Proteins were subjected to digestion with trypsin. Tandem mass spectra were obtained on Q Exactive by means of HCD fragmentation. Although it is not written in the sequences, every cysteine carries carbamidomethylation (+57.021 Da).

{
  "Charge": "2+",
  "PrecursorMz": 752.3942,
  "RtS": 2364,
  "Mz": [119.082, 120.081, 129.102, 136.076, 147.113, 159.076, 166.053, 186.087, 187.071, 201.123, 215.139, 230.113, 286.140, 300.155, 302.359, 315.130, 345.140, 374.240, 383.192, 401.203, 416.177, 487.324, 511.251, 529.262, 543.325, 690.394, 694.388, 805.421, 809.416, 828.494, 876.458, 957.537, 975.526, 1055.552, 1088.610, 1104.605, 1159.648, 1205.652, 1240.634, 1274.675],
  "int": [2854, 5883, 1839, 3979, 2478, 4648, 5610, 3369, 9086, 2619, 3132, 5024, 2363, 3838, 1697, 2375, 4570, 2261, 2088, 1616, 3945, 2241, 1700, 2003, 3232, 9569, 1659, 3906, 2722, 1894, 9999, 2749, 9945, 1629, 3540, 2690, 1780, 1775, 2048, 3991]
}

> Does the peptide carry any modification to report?
No modifications to list.

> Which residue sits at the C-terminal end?
Arginine, written R.

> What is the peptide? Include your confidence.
{"TQDALVADFPGLTR": "99%"}

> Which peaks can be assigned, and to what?
543.325,y5
690.394,y6
805.421,y7
876.458,y8
975.526,y9
1088.610,y10
1159.648,y11
1274.675,y12
230.113,b2
345.140,b3
416.177,b4
529.262,b5
511.251,b5-H2O
159.076,int DA-CO
187.071,int DA
215.139,int LT
286.140,int VAD
300.155,int DAL
315.130,int QDA
120.081,Imm-F

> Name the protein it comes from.
GTPase Der (der, Q5ZV99), residues 25 to 38.

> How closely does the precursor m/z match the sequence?
m/z calculated: 752.3937. Resulting error: +0.6 ppm.

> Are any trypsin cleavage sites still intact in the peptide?
Zero.

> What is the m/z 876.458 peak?
At m/z 876.458 the ion is y8, which denotes the last 8 residues (ADFPGLTR), charge 1+.